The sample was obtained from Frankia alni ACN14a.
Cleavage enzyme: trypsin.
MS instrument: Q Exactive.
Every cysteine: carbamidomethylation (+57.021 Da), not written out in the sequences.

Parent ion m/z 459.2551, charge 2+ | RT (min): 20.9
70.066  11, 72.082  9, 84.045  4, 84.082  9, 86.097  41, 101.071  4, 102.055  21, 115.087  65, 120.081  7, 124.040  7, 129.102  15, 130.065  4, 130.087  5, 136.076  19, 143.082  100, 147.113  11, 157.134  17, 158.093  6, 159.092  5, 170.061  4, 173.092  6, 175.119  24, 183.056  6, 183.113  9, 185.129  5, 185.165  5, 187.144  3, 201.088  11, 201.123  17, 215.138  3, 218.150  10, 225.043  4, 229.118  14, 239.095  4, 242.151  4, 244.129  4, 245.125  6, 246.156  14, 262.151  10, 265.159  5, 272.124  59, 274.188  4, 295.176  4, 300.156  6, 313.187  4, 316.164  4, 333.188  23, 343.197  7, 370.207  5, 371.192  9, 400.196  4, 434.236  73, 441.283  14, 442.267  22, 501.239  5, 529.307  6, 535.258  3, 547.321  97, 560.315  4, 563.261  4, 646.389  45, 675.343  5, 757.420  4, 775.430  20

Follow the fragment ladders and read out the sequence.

Precursor (2+) at m/z 459.2551: neutral mass 916.496 Da.

y fragments, read from the C-terminus, starting with one water and one proton (19.018):
y1 175.119: +156.101 = R
y2 262.151: +87.032 = S
y3 333.188: +71.037 = A
y4 434.236: +101.048 = T
y5 547.321: +113.085 = L/I
y6 646.389: +99.068 = V
y7 775.430: +129.041 = E
Step from the last y ion to MH+: 142.07 = perhaps A + A

b series, N-terminal residue first, counted from a proton (1.007):
b2 143.082: +142.075 = perhaps A + A
b3 272.124: +129.042 = E
b4 371.192: +99.068 = V

These steps get as far as [142.075]EVLTASR, leaving the gaps open. L = Leu or Ile.

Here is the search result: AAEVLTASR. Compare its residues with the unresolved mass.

- AA: calculated 142.074, observed 142.075
The whole peptide comes to 916.498 Da, against 916.496 measured.

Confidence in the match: firm
Labelled peaks: [(72.082, "imm V"), (84.045, "imm E-H2O"), (86.097, "imm L/I"), (102.055, "imm E"), (115.087, "a2"), (143.082, "b2"), (158.093, "y1-NH3"), (173.092, "int TA"), (175.119, "y1"), (187.144, "int LT-CO"), (201.088, "int AE"), (201.123, "int EV-CO"), (215.138, "int LT"), (229.118, "int EV"), (244.129, "a3"), (245.125, "y2-NH3"), (262.151, "y2"), (265.159, "y5-H2O++"), (272.124, "b3"), (300.156, "int AEV"), (316.164, "y3-NH3"), (333.188, "y3"), (343.197, "a4"), (371.192, "b4"), (434.236, "y4"), (529.307, "y5-H2O"), (547.321, "y5"), (646.389, "y6"), (757.420, "y7-H2O"), (775.430, "y7")]